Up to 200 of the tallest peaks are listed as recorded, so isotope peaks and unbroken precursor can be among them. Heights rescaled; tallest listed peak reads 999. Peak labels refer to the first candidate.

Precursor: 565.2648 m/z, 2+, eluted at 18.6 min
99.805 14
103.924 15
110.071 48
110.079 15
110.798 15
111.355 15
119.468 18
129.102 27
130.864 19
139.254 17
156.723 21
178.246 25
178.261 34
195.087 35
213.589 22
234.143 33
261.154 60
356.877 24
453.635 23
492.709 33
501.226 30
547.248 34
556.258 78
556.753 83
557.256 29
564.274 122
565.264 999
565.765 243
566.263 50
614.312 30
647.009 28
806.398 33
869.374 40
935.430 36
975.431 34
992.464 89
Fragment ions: precursor^2+ = 565.264; precursor^2+ 13C = 565.765; y9 = 992.464; precursor-NH3^2+ = 556.753; precursor-H2O^2+ = 556.258; y2 = 261.154; precursor^2+ 13C2 = 566.263; Imm-H = 110.071; b8 = 869.374; y8 = 935.430; b2 = 195.087; y9-NH3 = 975.431; y7 = 806.398; precursor-NH3^2+ 13C = 557.256; y1-H2O = 129.102
Assignment: HGESESNKNK - strong, 90%
Modified residues: none
Molecular formula: C44H72N16O19
Calculated monoisotopic mass: 1128.5160 Da
Share of listed intensity explained: 76%
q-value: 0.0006
Precursor neutral mass: 1128.515 Da
Order not shown by the fragments: S4-K8, N9-K10

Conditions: Sample details: organism: Saccharomyces cerevisiae. Proteins were proteolysed with trypsin. Method used for fragmentation: HCD.